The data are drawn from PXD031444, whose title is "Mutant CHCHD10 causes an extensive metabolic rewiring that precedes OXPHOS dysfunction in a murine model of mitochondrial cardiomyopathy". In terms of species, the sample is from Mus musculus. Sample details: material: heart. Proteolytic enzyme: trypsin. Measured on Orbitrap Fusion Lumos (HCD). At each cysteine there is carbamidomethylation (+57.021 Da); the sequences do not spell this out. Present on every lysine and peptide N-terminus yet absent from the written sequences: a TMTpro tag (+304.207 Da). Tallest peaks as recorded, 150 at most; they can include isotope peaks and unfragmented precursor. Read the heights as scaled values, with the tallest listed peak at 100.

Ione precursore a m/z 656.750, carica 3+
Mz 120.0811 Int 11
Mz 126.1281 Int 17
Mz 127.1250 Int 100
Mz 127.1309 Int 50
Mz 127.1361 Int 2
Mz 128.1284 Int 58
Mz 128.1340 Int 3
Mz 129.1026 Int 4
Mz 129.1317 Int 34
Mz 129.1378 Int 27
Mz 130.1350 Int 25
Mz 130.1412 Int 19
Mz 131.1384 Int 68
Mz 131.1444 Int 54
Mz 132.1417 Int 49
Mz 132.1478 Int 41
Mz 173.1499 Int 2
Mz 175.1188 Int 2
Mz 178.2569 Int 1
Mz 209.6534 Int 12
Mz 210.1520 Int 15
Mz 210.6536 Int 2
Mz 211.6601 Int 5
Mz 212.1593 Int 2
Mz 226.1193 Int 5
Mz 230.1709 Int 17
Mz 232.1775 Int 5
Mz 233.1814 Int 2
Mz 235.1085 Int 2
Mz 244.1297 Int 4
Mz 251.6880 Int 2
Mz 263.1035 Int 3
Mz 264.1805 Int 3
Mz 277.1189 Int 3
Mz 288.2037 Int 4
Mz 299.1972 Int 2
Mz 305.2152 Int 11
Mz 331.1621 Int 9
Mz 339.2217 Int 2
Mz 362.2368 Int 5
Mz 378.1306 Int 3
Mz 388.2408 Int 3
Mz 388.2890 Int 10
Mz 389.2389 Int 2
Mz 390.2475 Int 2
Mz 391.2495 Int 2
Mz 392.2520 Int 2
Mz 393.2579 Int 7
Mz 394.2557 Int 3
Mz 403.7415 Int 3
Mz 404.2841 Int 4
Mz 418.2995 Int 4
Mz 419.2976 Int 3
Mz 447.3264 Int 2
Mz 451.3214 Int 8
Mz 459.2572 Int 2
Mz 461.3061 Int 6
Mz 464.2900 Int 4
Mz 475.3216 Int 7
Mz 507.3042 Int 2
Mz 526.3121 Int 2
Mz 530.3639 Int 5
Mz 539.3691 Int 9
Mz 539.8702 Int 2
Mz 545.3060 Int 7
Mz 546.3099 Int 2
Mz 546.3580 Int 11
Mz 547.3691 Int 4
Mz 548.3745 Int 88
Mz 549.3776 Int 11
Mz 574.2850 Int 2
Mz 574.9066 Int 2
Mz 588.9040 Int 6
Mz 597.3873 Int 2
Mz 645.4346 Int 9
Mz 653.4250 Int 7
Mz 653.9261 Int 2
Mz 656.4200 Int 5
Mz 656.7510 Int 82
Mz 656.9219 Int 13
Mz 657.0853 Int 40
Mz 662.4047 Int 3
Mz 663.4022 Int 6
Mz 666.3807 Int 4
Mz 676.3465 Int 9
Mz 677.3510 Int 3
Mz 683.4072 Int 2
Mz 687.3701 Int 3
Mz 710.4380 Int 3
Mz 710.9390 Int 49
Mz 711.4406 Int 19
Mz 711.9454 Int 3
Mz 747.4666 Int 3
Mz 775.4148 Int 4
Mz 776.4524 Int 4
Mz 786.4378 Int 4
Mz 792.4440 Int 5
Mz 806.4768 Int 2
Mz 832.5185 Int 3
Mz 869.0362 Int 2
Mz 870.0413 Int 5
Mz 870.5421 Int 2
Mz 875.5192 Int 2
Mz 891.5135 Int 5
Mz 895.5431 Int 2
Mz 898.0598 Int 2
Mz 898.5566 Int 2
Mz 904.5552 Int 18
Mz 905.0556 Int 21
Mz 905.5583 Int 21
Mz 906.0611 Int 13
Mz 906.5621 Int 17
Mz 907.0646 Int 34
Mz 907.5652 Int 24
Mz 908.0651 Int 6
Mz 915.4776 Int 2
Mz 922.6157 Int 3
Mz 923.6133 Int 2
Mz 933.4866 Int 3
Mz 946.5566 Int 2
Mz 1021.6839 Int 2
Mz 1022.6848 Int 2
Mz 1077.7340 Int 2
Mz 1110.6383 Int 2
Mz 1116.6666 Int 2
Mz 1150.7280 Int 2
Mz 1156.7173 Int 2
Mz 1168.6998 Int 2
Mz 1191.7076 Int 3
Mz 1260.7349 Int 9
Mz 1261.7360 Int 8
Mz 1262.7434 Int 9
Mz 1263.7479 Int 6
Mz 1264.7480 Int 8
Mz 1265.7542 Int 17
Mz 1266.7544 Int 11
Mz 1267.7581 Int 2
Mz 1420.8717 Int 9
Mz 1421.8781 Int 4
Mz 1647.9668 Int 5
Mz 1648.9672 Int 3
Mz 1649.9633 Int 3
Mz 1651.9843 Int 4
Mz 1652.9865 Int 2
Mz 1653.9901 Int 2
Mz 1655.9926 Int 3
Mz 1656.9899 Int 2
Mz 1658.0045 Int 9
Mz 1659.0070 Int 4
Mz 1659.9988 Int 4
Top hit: GLAVKVEDPK
Reliability: 0.99
Modifications: only the fixed ones
Monoisotopic mass: 1967.2237 Da
Matched intensity: 63%
Bonds covered: 8 of 9
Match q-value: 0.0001
Residues whose order the peaks leave open: V4-K5
Assigned peaks: 127.1250 reporter ion, 548.3745 y2, 656.7510 parent+++, 131.1384 reporter ion, 128.1284 reporter ion, 131.1444 reporter ion, 127.1309 reporter ion, 132.1417 reporter ion, 710.9390 b8++, 132.1478 reporter ion, 657.0853 parent+++ iso1, 129.1317 reporter ion, 129.1378 reporter ion, 130.1350 reporter ion, 130.1412 reporter ion, 711.4406 b8++ iso1, 126.1281 reporter ion, 305.2152 whole tag, 546.3580 b3, 549.3776 y2 iso1, 1420.8717 b8, 539.3691 b5++, 451.3214 y1, 475.3216 b2, 653.4250 b7++, 588.9040 b6++, 663.4022 y3, 792.4440 y4, 891.5135 y5, 530.3639 b5-H2O++, 362.2368 b1, 775.4148 y4-NH3, 1421.8781 b8 iso1, 776.4524 internal-KVED, 128.1340 reporter ion, 747.4666 y8++, 711.9454 b8++ iso2, 653.9261 b7++ iso1, 447.3264 a2, 539.8702 b5++ iso1, 1077.7340 b5, 127.1361 reporter ion